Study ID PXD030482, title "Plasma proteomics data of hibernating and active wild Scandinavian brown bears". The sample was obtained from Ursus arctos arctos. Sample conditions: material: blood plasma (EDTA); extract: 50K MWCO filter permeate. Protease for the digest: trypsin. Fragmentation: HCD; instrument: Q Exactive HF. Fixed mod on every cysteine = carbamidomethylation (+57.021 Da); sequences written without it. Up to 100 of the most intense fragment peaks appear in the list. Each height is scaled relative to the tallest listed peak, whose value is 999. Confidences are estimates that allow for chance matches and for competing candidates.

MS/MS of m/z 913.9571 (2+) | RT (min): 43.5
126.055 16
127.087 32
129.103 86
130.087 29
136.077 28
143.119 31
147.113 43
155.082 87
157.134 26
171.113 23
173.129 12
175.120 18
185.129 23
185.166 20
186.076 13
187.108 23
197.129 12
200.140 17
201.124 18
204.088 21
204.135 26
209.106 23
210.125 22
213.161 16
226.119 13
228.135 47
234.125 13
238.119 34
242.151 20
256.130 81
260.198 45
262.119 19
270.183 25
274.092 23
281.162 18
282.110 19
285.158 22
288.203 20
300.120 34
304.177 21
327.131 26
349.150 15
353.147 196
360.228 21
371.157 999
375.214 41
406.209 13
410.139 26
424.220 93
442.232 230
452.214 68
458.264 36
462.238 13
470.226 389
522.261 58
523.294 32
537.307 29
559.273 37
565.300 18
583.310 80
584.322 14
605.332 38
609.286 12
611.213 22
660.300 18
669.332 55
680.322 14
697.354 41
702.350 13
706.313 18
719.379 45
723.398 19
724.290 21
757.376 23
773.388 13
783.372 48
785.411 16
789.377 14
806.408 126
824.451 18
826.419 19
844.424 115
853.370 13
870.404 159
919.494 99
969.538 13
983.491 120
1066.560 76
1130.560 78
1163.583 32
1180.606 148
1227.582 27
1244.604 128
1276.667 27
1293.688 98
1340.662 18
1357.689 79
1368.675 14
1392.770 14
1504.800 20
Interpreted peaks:
* 127.087 = a2
* 129.103 = y1-H2O
* 130.087 = y1-NH3
* 147.113 = y1
* 155.082 = b2
* 173.129 = internal LS-CO
* 185.166 = internal VI-CO
* 201.124 = internal LS
* 213.161 = internal VI
* 228.135 = a3
* 234.125 = internal NF-CO
* 238.119 = b3-H2O
* 256.130 = b3
* 260.198 = y2
* 262.119 = internal NF
* 349.150 = internal SNF
* 353.147 = b4-H2O
* 371.157 = b4
* 410.139 = internal FM(ox)D
* 442.232 = a5
* 452.214 = b5-H2O
* 458.264 = y4-CH4SO
* 462.238 = internal NFLS
* 470.226 = b5
* 522.261 = y4
* 565.300 = b6-H2O
* 583.310 = b6
* 605.332 = y5-CH4SO
* 669.332 = y5
* 680.322 = b7-NH3
* 697.354 = b7
* 719.379 = y6-CH4SO
* 783.372 = y6
* 806.408 = y7-CH4SO
* 826.419 = b8-H2O
* 844.424 = b8
* 870.404 = y7
* 919.494 = y8-CH4SO
* 983.491 = y8
* 1066.560 = y9-CH4SO
* 1130.560 = y9
* 1180.606 = y10-CH4SO
* 1227.582 = y10-NH3
* 1244.604 = y10
* 1293.688 = y11-CH4SO
* 1340.662 = y11-NH3
* 1357.689 = y11
ID: (+26)-AGTDVINFLSNFM(ox)DLK
Assignment confidence: very likely
Modifications: an acetaldehyde adduct on the N-terminus and oxidation on M13; Monoisotopic mass: 1825.8920 Da; Share of listed intensity explained: 78%; Bond coverage: 13 of 15; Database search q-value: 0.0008; Precursor neutral mass: 1825.900 Da